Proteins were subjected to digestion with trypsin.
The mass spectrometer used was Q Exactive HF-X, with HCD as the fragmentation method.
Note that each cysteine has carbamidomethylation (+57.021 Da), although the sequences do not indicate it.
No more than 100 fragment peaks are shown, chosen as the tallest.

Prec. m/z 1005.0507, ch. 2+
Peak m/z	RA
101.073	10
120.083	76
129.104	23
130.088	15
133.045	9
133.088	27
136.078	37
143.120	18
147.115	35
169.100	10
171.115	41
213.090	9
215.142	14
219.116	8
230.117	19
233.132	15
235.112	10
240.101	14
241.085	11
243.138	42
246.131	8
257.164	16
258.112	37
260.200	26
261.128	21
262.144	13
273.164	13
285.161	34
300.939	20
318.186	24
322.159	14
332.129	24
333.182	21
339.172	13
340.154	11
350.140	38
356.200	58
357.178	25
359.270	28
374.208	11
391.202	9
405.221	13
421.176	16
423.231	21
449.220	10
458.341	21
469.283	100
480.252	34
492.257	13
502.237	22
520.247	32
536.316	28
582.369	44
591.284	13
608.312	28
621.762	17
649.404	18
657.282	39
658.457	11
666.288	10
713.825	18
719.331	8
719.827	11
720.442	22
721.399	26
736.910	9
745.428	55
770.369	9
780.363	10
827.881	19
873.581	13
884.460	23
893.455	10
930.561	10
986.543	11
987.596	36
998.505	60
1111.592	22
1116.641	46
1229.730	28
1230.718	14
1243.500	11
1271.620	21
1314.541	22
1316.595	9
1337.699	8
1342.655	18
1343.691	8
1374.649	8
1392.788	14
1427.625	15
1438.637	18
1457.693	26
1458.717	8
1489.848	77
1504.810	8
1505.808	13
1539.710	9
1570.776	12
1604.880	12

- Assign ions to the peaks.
  imm. Q (101.073) | imm. F (120.083) | y1-H2O (129.104) | y1-NH3 (130.088) | imm. Y (136.078) | a2 (143.120) | y1 (147.115) | b2 (171.115) | y2 (260.200) | b3 (318.186) | FSD-H2O internal (332.129) | FSD internal (350.140) | y3 (359.270) | b4 (405.221) | AFSD internal (421.176) | y4 (458.341) | b5-H2O (502.237) | b5 (520.247) | y6 (658.457) | y13-NH3 2+ (736.910) | y13 2+ (745.428) | b7 (780.363) | b8 (893.455) | y9 (987.596) | y10 (1116.641) | y11 (1229.730) | y12 (1392.788) | y13 (1489.848) | y14 (1604.880)

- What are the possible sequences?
  VAFSDPYLENSQSIVVLK
Confidence: firm, 99%
Not ruled out: none close
Looks chimeric with: QEVYSNEHTGDALLDACINYIQFADK (3+), giving b2 (258.112) | y2 (262.144) | y3 (333.182) | y4 (480.252) | y5 (608.312) | y6 (721.399) | y7 (884.460) | y8 (998.505) | y9 (1111.592) | y10 (1271.620) | y12 (1457.693) | y13 (1570.776)